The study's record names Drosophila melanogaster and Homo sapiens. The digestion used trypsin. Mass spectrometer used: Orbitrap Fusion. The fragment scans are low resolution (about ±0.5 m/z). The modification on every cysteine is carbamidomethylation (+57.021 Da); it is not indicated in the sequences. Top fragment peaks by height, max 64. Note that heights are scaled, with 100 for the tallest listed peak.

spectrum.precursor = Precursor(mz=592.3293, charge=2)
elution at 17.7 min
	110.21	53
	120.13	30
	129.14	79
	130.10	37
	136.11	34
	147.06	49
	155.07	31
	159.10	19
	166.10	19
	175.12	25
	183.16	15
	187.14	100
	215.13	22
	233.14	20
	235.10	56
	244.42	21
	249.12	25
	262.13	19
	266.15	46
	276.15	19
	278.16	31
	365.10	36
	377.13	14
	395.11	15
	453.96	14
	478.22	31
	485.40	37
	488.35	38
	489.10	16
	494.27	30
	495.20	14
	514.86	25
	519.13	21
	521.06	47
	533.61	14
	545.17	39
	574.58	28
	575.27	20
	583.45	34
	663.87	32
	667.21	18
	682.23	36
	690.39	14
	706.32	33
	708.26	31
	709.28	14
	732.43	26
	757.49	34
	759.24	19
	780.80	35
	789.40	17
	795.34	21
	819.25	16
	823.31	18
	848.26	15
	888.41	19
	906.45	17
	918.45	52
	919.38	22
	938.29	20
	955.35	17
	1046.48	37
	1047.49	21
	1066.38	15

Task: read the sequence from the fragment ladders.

Precursor: m/z 592.3293; charge: 2+; neutral mass: 1182.644 Da.

y series read C-terminus first; origin at water plus a proton (19.018):
y1 147.06: +128.04 = K/Q
y2 278.16: +131.10 = M
y3 365.10: +86.94 = S
y4 478.22: +113.12 = L/I
y6 690.39: +212.17 = a gap that fits D + P, or L/I + V (order open)
y7 789.40: +99.01 = V
y8 918.45: +129.05 = E
y9 1046.48: +128.03 = K/Q
Delta mass, final y ion to intact peptide (MH+): 137.17 = H

b series, N-terminal end first, starting from the mass of a proton (1.007):
b2 266.15: +265.14 = a gap that fits H + K/Q (order open)
b3 395.11: +128.96 = E
b4 494.27: +99.16 = V
b6 706.32: +212.05 = a gap that fits D + P, or L/I + V (order open)
b8 906.45: +200.13 = a gap that fits A + E, or L/I + S, or T + V (order open)
From the last b ion up to MH+ less water: 259.19 = a gap that fits C(+57.02) + V, or K/Q + M (order open)

What the steps support is H(K/Q)EV(212.05 Da)LSM(K/Q); they leave the rest open. Any L could be I.

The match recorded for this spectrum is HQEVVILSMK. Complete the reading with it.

212.05 Da is VI, whose residues add up to 212.152.
Its calculated mass is 1182.643 Da, and the precursor gives 1182.644.

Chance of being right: 99%
Ion assignments:
  129.14 y1-H2O
  918.45 y8
  147.06 y1
  266.15 b2
  1046.48 y9
  365.10 y3
  583.45 precursor-H2O++
  706.32 b6
  278.16 y2
  478.22 y4
  494.27 b4
  249.12 b2-NH3
  919.38 y8 iso1
  1047.49 y9 iso1
  575.27 b5-H2O
  888.41 b8-H2O
  789.40 y7
  906.45 b8
  395.11 b3
  377.13 b3-H2O
  690.39 y6